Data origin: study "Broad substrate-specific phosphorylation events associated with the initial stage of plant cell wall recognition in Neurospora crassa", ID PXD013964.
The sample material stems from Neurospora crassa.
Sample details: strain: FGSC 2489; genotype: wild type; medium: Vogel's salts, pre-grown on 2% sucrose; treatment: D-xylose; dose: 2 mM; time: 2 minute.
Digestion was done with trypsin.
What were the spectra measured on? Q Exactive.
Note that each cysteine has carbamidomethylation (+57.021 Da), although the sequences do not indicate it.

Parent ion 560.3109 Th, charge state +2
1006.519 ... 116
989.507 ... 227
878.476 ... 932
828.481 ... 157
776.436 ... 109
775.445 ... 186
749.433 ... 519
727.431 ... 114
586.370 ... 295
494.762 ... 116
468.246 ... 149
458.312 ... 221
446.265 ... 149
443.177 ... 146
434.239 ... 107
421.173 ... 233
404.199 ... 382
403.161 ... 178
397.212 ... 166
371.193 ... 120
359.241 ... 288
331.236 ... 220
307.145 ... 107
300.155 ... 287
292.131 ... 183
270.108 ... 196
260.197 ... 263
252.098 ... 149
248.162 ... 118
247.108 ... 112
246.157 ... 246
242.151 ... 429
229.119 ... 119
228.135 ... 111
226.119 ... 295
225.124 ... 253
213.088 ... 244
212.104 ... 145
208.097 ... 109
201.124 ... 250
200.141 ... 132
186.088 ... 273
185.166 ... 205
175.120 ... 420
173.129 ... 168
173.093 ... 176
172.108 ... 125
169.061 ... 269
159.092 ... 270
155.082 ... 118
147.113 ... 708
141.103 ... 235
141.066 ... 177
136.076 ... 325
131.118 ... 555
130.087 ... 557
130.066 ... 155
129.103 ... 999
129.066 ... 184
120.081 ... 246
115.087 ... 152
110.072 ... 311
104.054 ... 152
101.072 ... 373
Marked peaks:
- 246.157: y2 +GR[+14.0157]
- 359.241: y3 +I
- 458.312: y4 +V
- 586.370: y5 +Q
- 749.433: y6 +Y
- 878.476: y7 +E
- 242.151: b2 +LQ
- 371.193: b3 +E
- 172.108: y1-NH3
- 989.507: y8-NH3
- 494.762: y8-H2O^2
- 225.124: b2-NH3
- 403.161: QEY-H2O internal
- 421.173: QEY internal
- 101.072: imm(Q)
- 136.076: imm(Y)
Best candidate: LQEYQVIGR[+14.0157]
Probability: 75%
Alternative assignments: other 25%
Neutral mass: 1118.607 Da